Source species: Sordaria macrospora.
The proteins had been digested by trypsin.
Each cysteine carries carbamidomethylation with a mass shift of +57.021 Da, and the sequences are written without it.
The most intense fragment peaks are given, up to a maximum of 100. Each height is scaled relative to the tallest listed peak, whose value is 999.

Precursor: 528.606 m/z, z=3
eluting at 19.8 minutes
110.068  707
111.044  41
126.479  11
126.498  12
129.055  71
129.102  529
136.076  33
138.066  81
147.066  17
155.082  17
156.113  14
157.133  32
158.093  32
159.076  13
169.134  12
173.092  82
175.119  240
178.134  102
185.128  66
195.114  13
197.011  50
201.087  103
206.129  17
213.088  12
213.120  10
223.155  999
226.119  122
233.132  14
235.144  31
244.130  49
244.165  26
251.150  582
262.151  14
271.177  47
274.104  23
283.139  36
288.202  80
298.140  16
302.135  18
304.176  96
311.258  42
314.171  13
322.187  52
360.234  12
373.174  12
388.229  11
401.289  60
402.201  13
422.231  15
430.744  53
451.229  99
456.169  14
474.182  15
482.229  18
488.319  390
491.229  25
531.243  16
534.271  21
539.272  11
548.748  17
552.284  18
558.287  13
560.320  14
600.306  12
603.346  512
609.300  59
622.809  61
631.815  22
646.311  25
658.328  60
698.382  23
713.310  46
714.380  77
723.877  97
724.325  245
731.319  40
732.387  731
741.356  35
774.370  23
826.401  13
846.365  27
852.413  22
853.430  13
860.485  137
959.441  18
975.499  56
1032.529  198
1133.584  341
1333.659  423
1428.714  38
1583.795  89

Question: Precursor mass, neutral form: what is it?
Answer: In daltons, 1582.796, from (m/z − 1.00728) × 3.

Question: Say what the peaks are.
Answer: 157.133 internal IA-CO, 158.093 y1-NH3, 159.076 internal TG, 173.092 internal AE-CO, 175.119 y1, 185.128 internal IA, 201.087 internal AE, 223.155 a2, 226.119 b4++, 244.130 internal DK, 251.150 b2, 271.177 y2-NH3, 274.104 internal TGD, 288.202 y2, 302.135 internal AET, 304.176 b3-H2O, 314.171 internal IAE, 322.187 b3, 373.174 internal DKE, 401.289 y3, 402.201 internal TGDK, 422.231 y7-NH3++, 430.744 y7++, 451.229 b4, 482.229 b9-H2O++, 488.319 y4, 491.229 b9++, 534.271 b5-H2O, 548.748 b10++, 552.284 b5, 558.287 y10-H2O++, 603.346 y5, 609.300 b6, 622.809 y11-H2O++, 631.815 y11++, 658.328 y12-H2O++, 714.380 y6-H2O, 723.877 y13++, 724.325 b7, 732.387 y6, 852.413 b8, 860.485 y7, 975.499 y8, 1032.529 y9, 1133.584 y10, 1333.659 y12, 1583.795 p

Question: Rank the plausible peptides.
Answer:
#1 HIAETGDKEDSLLR - 99%

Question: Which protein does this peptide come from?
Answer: Alkaline phosphatase (SMACR_01952, A0A8S8ZLL2), residues 436 to 449.

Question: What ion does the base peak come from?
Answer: The ion a2 accounts for m/z 223.155: the first 2 residues (HI), charge 1+, minus CO.

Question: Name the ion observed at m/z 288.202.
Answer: It is y2 at m/z 288.202: the last 2 residues (LR), charge 1+.

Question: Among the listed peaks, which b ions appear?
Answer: b2, b3, b4, b5, b6, b7, b8, b9 and b10.